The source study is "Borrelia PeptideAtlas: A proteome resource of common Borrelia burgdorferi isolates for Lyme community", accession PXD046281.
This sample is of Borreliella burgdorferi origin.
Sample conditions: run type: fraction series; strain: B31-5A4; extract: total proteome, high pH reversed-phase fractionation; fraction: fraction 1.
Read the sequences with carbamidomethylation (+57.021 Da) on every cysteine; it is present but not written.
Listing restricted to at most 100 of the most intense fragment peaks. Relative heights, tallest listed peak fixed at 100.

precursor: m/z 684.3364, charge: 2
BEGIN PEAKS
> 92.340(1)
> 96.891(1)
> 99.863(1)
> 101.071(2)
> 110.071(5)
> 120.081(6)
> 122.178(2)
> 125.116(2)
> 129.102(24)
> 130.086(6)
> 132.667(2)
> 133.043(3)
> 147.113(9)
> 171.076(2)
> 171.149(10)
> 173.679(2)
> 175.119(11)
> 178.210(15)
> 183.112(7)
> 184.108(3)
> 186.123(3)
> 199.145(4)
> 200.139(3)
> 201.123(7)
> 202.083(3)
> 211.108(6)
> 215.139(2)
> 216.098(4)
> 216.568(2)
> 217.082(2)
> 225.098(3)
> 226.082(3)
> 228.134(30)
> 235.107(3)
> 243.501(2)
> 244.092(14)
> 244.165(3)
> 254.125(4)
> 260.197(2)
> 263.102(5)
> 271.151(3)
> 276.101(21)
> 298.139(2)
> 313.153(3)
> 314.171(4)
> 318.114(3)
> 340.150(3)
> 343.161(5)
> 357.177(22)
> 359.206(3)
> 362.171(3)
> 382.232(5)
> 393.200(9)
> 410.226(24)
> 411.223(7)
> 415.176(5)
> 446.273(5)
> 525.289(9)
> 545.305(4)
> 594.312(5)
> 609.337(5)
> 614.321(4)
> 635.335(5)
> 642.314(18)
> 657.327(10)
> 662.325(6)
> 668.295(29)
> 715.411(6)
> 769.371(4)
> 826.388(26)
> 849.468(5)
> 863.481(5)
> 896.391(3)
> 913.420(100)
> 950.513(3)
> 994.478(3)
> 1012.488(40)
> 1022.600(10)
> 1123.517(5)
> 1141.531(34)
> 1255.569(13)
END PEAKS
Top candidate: DQIRGN[Deamidated]LT[Phospho]ELK (0.60) or DQIRGNLT[Phospho]ELK isolated at M+1 (0.25)
Either deamidation, or the instrument picked a heavier isotope.
Measured neutral mass: 1366.658 Da
Labelled peaks for the leading candidate: 101.071 -> Imm-Q, 129.102 -> y1-H2O, 130.086 -> y1-NH3, 147.113 -> y1, 216.098 -> a2, 226.082 -> b2-H2O, 244.092 -> b2, 260.197 -> y2, 340.150 -> b3-NH3, 357.177 -> b3, 668.295 -> b6-NH3